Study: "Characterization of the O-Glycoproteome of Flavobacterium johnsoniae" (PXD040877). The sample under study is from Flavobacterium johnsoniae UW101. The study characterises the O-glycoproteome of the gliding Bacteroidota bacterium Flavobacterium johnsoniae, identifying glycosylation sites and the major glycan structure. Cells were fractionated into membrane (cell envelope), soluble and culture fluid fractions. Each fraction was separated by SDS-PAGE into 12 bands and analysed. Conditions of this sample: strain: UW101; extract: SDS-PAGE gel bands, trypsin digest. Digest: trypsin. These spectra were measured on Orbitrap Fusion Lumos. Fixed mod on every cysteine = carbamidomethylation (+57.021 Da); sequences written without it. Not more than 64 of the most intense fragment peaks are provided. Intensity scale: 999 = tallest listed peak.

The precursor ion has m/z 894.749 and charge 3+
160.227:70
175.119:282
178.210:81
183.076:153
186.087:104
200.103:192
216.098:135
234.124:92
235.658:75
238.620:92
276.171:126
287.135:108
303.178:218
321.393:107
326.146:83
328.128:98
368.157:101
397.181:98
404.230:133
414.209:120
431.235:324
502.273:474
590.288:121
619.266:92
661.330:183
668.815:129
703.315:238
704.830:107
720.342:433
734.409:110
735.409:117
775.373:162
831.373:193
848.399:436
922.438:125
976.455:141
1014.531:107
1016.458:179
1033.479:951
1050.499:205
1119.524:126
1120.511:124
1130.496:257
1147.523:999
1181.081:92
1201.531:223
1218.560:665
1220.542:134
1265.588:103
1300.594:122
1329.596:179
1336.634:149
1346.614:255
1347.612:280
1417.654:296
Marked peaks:
175.119 y1+
186.087 internal AN
200.103 internal QA
216.098 internal QS
276.171 b2+
287.135 b5-NH3++
303.178 y2+
404.230 b3+
414.209 y3-NH3+
431.235 y3+
502.273 y4+
590.288 b5+
661.330 b6+
668.815 b12++
703.315 y5-NH3+
720.342 y5+
775.373 b7+
831.373 y6-NH3+
848.399 y6+
922.438 b8+
976.455 y7+
1016.458 y8-NH3+
1033.479 y8+
1050.499 b9+
1119.524 b10-H2O+
1120.511 b10-NH3+
1130.496 y9-NH3+
1147.523 y9+
1201.531 y10-NH3+
1218.560 y10+
1265.588 b11+
1329.596 y11-NH3+
1336.634 b12+
1346.614 y11+
1347.612 y11+ M+1
1417.654 y12+
Possible sequences:
#1 FKQDAANFQSQAQANGQQW(diox)AQQR [strong]
Modifications: dioxidation on W19
Formula: C113H168N38O39
Theoretical neutral mass: 2681.2331 Da
Intensity explained: 83%
Cleavages seen: 19 of 22
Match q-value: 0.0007
Measured neutral mass: 2681.225 Da